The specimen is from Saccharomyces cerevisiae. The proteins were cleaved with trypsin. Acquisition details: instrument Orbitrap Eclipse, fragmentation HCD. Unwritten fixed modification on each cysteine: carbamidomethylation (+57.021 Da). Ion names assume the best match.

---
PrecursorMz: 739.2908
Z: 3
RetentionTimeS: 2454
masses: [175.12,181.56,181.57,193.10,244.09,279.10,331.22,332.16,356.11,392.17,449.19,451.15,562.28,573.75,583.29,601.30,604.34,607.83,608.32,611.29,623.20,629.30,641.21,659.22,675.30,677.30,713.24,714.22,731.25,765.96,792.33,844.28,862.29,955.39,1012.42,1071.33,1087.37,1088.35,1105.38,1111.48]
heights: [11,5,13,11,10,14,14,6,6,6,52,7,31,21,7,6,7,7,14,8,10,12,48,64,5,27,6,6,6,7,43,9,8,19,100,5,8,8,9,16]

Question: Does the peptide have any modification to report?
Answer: No modifications to list.

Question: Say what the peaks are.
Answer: y1 175.12, y3 392.17, y4 449.19, y5 562.28, y6 677.30, y7 792.33, y8 955.39, y9 1012.42, y10 1111.48, b6 731.25, b7 862.29, b9 1105.38, b3-H2O 356.11, b6-H2O 713.24, b6-NH3 714.22, b7-H2O 844.28, b9-H2O 1087.37, b9-NH3 1088.35, int EN 244.09, int YD 279.10, int GYDD 451.15

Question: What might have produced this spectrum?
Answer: {"EDEENNMNEVGYDDIGGCR": 0.99}

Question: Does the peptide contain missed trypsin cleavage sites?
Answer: None were missed.

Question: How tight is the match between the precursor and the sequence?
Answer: Calculated m/z 739.2883 implies an error of +3.4 ppm.

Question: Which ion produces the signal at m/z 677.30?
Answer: What appears at m/z 677.30 is y6, namely the last 6 residues (DIGGCR), charge 1+.

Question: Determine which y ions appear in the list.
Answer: y1, y3, y4, y5, y6, y7, y8, y9 and y10.